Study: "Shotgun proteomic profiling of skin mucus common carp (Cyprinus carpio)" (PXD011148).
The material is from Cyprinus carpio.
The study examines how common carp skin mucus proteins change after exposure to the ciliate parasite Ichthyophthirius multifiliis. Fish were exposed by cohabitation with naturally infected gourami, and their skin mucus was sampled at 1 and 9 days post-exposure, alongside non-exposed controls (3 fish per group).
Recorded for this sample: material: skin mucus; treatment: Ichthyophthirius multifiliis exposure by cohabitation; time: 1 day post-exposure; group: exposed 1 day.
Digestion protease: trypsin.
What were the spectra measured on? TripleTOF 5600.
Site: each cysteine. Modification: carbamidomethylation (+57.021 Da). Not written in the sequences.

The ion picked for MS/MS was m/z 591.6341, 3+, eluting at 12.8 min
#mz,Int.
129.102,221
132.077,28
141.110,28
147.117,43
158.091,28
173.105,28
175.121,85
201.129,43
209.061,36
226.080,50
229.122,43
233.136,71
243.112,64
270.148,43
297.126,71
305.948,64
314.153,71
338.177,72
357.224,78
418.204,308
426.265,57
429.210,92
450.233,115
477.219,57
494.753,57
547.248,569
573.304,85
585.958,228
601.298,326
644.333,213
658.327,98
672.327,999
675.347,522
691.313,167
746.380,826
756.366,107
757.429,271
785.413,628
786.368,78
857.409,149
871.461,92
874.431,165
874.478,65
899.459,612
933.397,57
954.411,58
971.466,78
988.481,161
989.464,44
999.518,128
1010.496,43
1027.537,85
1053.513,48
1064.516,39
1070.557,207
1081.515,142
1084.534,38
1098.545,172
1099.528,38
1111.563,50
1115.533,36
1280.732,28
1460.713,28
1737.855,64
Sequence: LSRDEALNQAKENER, 0.99
Precursor error: -0.5 ppm; Share of listed intensity explained: 74%; Bonds covered: 10 of 14; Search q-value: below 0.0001; Stretches of unproven order: L1-R3, D4-E5, N13-E14
Assignments: 158.09: y1-NH3 | 175.12: y1 | 338.18: y5²⁺ | 357.22: b3 | 418.20: y3 | 429.21: y7-NH3²⁺ | 450.23: b8²⁺ | 494.75: y8²⁺ | 547.25: y4 | 585.96: precursor-NH3³⁺ | 601.30: b5 | 644.33: a6 | 658.33: y5-NH3 | 672.33: b6 | 675.35: y5 | 746.38: y6 | 785.41: b7 | 857.41: y7-NH3 | 871.46: a8 | 874.43: y7 | 899.46: b8 | 971.47: y8-NH3 | 988.48: y8 | 1010.50: b9-NH3 | 1070.56: a10 | 1081.52: b10-NH3 | 1084.53: y9-NH3 | 1098.55: b10